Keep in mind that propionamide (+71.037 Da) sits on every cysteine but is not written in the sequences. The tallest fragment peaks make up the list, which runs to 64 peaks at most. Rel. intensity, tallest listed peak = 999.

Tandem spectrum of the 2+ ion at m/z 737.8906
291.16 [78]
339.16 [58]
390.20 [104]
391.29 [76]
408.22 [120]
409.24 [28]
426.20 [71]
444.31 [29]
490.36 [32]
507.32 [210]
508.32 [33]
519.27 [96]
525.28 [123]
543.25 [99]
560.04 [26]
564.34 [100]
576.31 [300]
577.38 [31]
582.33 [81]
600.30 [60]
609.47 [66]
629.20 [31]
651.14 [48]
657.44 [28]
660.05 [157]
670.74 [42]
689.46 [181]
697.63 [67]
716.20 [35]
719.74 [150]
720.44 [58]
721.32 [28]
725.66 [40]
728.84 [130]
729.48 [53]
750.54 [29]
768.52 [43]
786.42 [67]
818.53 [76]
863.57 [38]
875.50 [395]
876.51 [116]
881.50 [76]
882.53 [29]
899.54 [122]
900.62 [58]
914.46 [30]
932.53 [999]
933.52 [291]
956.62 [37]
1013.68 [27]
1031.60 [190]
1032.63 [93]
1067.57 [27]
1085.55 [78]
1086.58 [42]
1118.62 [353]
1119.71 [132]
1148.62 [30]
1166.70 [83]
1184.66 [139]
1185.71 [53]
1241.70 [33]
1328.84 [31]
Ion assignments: y3 +GSK = 291.16, y4 +V = 390.20, y5 +E = 519.27, y6 +G = 576.31, y7 +I = 689.46, y8 +E = 818.53, y9 +G = 875.50, y10 +G = 932.53, y11 +V = 1031.60, y12 +S = 1118.62, y13++ +V = 609.47, y14++ +T = 660.05, b5 = 444.31, b6 +V = 543.25, b7 +G = 600.30, b8 +G = 657.44, b9 +E = 786.42, b10 +I = 899.54, b11 +G = 956.62, b12 +E = 1085.55, b13 +V = 1184.66, b14 +G = 1241.70, b15 +S = 1328.84, y10-H2O = 914.46, y11-H2O++ = 507.32, b4-H2O = 339.16, b5-H2O = 426.20, b6-H2O = 525.28, b7-H2O = 582.33, b9-H2O = 768.52, b10-H2O = 881.50, b12-H2O = 1067.57, b13-H2O = 1166.70, precursor-H2O++ = 728.84, y6 isotope = 577.38, y9 isotope = 876.51, b10-H2O isotope = 882.53, b10 isotope = 900.62, y10 isotope = 933.52, y11 isotope = 1032.63, b12 isotope = 1086.58, y12 isotope = 1119.71, b13 isotope = 1185.71
Candidates, best first:
#1 GVTVSVGGEIGEVGSK, probability 99%
Chemical formula: C62H107N17O24
Mass error: -0.6 ppm
Intensity explained: 83%
Bond coverage: 14 of 15
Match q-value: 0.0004
Observed mass: 1473.767 Da

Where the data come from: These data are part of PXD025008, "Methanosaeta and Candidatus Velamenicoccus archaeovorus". Sample details: run type: fraction series; organism: Methanosaeta and Candidatus Velamenicoccus archaeovorus (enrichment culture); material: cells; medium: methanogenic medium with limonene as carbon source; fraction: gel slice 01. Enzymatic digestion was performed using trypsin. Peptides were fragmented with CID and the spectra were recorded on LTQ Orbitrap Velos. Fragment m/z values are accurate only to about 0.5.